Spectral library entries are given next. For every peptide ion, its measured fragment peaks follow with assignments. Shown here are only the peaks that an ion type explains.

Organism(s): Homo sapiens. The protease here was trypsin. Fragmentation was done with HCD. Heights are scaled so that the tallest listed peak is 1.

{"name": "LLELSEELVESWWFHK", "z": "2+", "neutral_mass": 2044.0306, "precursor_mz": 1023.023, "ions": [[110.072, 0.12, "Imm-H"], [147.113, 0.08, "y1"], [199.181, 0.80, "a2"], [201.124, 0.11, "internal-LS"], [215.140, 0.12, "internal-LE-CO"], [227.176, 1.00, "b2"], [243.135, 0.36, "internal-LE"], [266.162, 0.15, "y2-H2O"], [284.173, 0.39, "y2"], [285.135, 0.13, "internal-FH"], [312.157, 0.15, "internal-ELS-H2O"], [330.167, 0.08, "internal-ELS"], [346.126, 0.13, "internal-SEE"], [356.219, 0.99, "b3"], [431.242, 0.34, "y3"], [443.251, 0.12, "internal-LELS"], [459.210, 0.17, "internal-ELSE"], [469.304, 0.13, "b4"], [617.322, 0.33, "y4"], [685.381, 0.08, "b6"], [796.414, 0.09, "b7-H2O"], [803.402, 0.20, "y5"], [814.423, 0.21, "b7"], [890.433, 0.38, "y6"], [927.503, 0.09, "b8"], [1001.465, 0.09, "y7-H2O"], [1019.477, 0.58, "y7"], [1118.546, 0.55, "y8"], [1231.632, 0.35, "y9"], [1360.674, 0.27, "y10"], [1489.717, 0.21, "y11"], [1576.750, 0.43, "y12"], [1689.829, 0.12, "y13"]]}
How sure: 99%

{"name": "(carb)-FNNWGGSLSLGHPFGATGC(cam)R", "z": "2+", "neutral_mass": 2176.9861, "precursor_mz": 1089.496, "ions": [[229.092, 0.05, "internal-NN"], [305.123, 0.05, "b2"], [392.170, 0.05, "y3"], [419.166, 0.15, "b3"], [493.217, 0.08, "y4"], [564.255, 0.04, "y5"], [605.244, 0.12, "b4"], [621.275, 0.13, "y6"], [768.343, 0.06, "y7"], [787.377, 0.07, "y16++"], [848.373, 0.05, "y8-NH3"], [865.395, 1.00, "y8"], [880.416, 0.07, "y17++"], [937.437, 0.05, "y18++"], [994.459, 0.08, "y19++"], [1002.454, 0.15, "y9"], [1059.476, 0.35, "y10"], [1080.490, 0.04, "prec-H2O++"], [1080.986, 0.15, "prec-NH3++"], [1172.558, 0.13, "y11"], [1259.591, 0.22, "y12"], [1285.604, 0.04, "a12"], [1313.598, 0.09, "b12"], [1372.674, 0.09, "y13"], [1459.707, 0.05, "y14"], [1516.728, 0.09, "y15"], [1573.749, 0.28, "y16"], [1759.836, 0.06, "y17"]]}
How sure: 99%

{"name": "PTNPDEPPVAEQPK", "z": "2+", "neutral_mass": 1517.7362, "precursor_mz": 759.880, "ions": [[171.114, 0.09, "a2"], [181.099, 0.18, "b2-H2O"], [199.110, 0.11, "b2"], [212.104, 0.05, "internal-NP"], [213.089, 0.06, "internal-PD"], [244.168, 0.24, "y2"], [294.183, 0.03, "internal-PPV"], [295.143, 0.44, "b3-H2O"], [313.153, 0.37, "b3"], [327.133, 0.04, "internal-NPD"], [342.132, 0.11, "internal-PDE"], [355.200, 0.04, "y3-NH3"], [365.221, 0.03, "internal-PPVA"], [372.228, 0.06, "y3"], [433.247, 0.18, "y8++"], [456.177, 0.08, "internal-NPDE"], [494.266, 0.06, "internal-PPVAE"], [501.272, 0.05, "y4"], [525.230, 0.08, "b5"], [572.310, 0.15, "y5"], [594.806, 0.03, "y11-H2O++"], [603.811, 0.18, "y11++"], [622.325, 0.14, "internal-PPVAEQ"], [636.269, 0.03, "b6-H2O"], [637.258, 0.04, "b6-NH3"], [654.276, 0.17, "b6"], [660.827, 0.06, "y12++"], [751.366, 0.06, "prec-NH3++"], [768.433, 0.19, "y7"], [847.474, 0.04, "y8-H2O"], [865.485, 1.00, "y8"], [976.516, 0.09, "y9-H2O"], [994.531, 0.17, "y9"], [1109.558, 0.09, "y10"], [1206.612, 0.65, "y11"], [1320.661, 0.06, "y12"]]}
How sure: 99%

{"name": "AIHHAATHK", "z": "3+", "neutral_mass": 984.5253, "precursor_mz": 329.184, "ions": [[110.072, 1.00, "Imm-H"], [129.103, 0.28, "y1-H2O"], [130.087, 0.14, "y1-NH3"], [147.114, 0.15, "y1"], [157.134, 0.64, "a2"], [185.130, 0.06, "b2"], [209.105, 0.05, "internal-HA"], [223.156, 0.03, "internal-IH-CO"], [239.115, 0.03, "internal-TH"], [251.151, 0.12, "internal-IH"], [266.162, 0.07, "y2-H2O"], [275.126, 0.20, "internal-HH"], [284.173, 0.11, "y2"], [322.189, 0.06, "b3"], [323.673, 0.05, "y6-H2O++"], [332.683, 0.10, "y6++"], [381.191, 0.06, "internal-HAAT"], [385.220, 0.06, "y3"], [392.206, 0.08, "y7-H2O++"], [401.211, 0.21, "y7++"], [456.259, 0.06, "y4"], [509.287, 0.08, "y5-H2O"], [527.297, 0.13, "y5"], [664.352, 0.16, "y6"]]}
How sure: 99%

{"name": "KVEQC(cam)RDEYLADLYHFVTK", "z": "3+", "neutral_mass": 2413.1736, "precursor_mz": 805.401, "ions": [[110.072, 0.53, "Imm-H"], [120.081, 0.33, "Imm-F"], [129.103, 1.00, "y1-H2O"], [130.087, 0.11, "y1-NH3"], [136.076, 0.29, "Imm-Y"], [147.113, 0.24, "y1"], [230.150, 0.10, "y2-H2O"], [248.161, 0.37, "y2"], [347.230, 0.21, "y3"], [458.720, 0.11, "b7++"], [494.299, 0.20, "y4"], [523.242, 0.14, "b8++"], [604.773, 0.24, "b9++"], [631.357, 0.21, "y5"], [661.315, 0.27, "b10++"], [696.835, 0.12, "b11++"], [754.348, 0.35, "b12++"], [794.424, 0.18, "y6"], [799.395, 0.10, "prec-H2O+++"], [799.727, 0.28, "prec-NH3+++"], [810.889, 0.19, "b13++"], [892.421, 0.27, "b14++"], [907.508, 0.14, "y7"], [960.951, 0.19, "b15++"], [1022.534, 0.20, "y8"], [1034.488, 0.12, "b16++"], [1084.020, 0.10, "b17++"], [1093.572, 0.25, "y9"], [1094.015, 0.35, "y17++"], [1143.550, 0.25, "y18++"]]}
How sure: 99%